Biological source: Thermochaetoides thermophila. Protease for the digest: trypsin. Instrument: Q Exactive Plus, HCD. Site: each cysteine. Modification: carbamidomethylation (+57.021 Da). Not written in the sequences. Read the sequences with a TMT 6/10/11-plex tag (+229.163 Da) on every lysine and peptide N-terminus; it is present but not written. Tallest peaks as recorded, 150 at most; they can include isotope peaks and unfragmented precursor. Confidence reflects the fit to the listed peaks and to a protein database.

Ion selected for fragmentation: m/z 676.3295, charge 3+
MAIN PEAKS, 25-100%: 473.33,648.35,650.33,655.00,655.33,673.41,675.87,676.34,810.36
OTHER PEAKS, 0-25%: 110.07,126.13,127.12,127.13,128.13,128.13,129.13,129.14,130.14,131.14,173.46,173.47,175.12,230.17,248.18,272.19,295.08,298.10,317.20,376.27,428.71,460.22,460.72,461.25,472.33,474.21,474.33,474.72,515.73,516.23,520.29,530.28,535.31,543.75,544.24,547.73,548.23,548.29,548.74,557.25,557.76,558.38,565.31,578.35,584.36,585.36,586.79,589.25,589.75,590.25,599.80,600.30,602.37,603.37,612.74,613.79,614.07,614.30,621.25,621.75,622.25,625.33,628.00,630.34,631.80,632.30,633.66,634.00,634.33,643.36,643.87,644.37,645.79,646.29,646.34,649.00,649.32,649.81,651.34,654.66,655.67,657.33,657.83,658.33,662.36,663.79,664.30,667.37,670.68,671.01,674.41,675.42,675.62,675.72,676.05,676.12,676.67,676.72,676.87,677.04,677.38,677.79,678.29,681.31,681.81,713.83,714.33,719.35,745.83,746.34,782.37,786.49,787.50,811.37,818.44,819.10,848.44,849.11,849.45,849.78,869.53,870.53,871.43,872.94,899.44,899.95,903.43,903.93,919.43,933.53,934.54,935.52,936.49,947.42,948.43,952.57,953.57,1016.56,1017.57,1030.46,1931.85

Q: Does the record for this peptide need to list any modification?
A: Yes - oxidation on M7 and oxidation on M8.

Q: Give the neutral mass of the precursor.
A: The neutral mass is 2025.967 Da, from (m/z − 1.00728) × 3.

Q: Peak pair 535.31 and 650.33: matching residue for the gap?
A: The gap equals 115.02 and corresponds to aspartate (D), which has a residue mass of 115.03.

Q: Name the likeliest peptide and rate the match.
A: GTFDCHM(+15.99)M(+15.99)IAEPK
Confidence in the match: 99%

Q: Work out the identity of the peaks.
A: y2 at 473.33, y4 at 673.41, b4 at 650.33, b5 at 810.36, parent-CH4SO^3 at 655.00, parent-CH4SO^3+i at 655.33, immonium H at 110.07, b7^2 at 547.73, b6^2 at 474.21, intact tag at 230.17, y6-CH4SO at 869.53, y5 at 786.49, reporter ion at 129.14, reporter ion at 130.14, y2+i at 474.33, b8^2 at 621.25, y3 at 602.37, reporter ion at 131.14, b6 at 947.42, reporter ion at 127.12, b7^2+i at 548.23, reporter ion at 129.13, b5+i at 811.37, reporter ion at 128.13, y1 at 376.27, reporter ion at 127.13, y4+i at 674.41, reporter ion at 128.13, b4+i at 651.34, b6^2+i at 474.72, reporter ion at 126.13, y7-CH4SO at 1016.56, parent-CH4SO^3+2i at 655.67, a5 at 782.37, b8^2+i at 621.75, y6 at 933.53, a6 at 919.43, y3-H2O at 584.36, y5+i at 787.50, y6-CH4SO+i at 870.53, y3+i at 603.37, b6+i at 948.43, y4+2i at 675.42, y6+i at 934.54, b7^2+2i at 548.74, b3 at 535.31, y3-H2O+i at 585.36, b7-CH4SO at 1030.46, b8^2+2i at 622.25, y7-CH4SO+i at 1017.57

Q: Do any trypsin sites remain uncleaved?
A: Zero missed sites.

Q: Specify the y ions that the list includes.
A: y1, y2, y3, y4, y5 and y6.

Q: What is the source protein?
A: Ribulose-phosphate 3-epimerase (CTHT_0003090, G0RZI6, Chaetomium thermophilum), residues 71 to 83.

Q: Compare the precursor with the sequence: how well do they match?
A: The deviation from the calculated m/z of 676.3315 is -3.0 ppm.